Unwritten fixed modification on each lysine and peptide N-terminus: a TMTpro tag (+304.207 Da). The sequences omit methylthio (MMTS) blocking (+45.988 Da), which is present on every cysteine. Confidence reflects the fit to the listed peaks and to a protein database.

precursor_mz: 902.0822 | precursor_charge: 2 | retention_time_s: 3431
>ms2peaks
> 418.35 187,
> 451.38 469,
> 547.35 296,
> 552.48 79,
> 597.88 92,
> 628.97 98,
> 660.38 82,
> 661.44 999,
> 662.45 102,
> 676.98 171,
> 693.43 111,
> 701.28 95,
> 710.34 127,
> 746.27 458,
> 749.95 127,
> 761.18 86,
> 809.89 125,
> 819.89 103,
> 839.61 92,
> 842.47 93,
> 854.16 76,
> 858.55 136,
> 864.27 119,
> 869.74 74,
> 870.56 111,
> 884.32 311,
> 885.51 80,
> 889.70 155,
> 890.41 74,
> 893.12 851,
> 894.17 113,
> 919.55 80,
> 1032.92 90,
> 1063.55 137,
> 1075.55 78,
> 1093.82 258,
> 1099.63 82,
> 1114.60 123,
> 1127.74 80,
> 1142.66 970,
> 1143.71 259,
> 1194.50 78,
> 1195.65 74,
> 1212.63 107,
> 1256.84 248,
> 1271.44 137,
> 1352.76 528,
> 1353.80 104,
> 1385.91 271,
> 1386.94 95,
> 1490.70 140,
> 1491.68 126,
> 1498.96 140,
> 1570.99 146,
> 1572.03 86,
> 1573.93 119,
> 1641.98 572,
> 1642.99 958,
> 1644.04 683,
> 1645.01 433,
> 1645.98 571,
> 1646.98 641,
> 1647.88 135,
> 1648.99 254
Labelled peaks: 451.38 [y1 +K]; 661.44 [y3 +PI]; 1093.82 [y4 +K]; 1256.84 [y5 +Y]; 628.97 [y5++]; 1385.91 [y6 +E]; 418.35 [b1 +L]; 547.35 [b2 +E]; 710.34 [b3 +Y]; 1142.66 [b4 +K]; 1352.76 [b6 +PI]; 676.98 [b6++]; 693.43 [y6++ or b3-NH3]; 893.12 [precursor-H2O++]; 662.45 [y3 iso1]; 1143.71 [b4 iso1]; 1353.80 [b6 iso1]; 1386.94 [y6 iso1]
Putative peptide: LEYKPIK (highly likely)
PTMs: only the fixed ones
Calculated mass: 1802.1487 Da
Intensity explained: 41%
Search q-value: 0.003
Protein: Pyruvate carboxylase, mitochondrial (PC, P11498)
Location: 32-38
Precursor neutral mass: 1802.150 Da
Residues the ladder does not order: P5-I6

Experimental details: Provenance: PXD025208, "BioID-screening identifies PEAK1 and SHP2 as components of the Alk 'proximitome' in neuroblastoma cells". The biological source of the sample is Homo sapiens. The sample: strain: neuroblastoma cell line expressing inducible ALK-BirA*; material: cells; extract: streptavidin pull-down of biotinylated proteins. Proteins were subjected to digestion with trypsin. Fragmentation: CID; instrument: Orbitrap Fusion Lumos. Fragment tolerance: 0.5 m/z.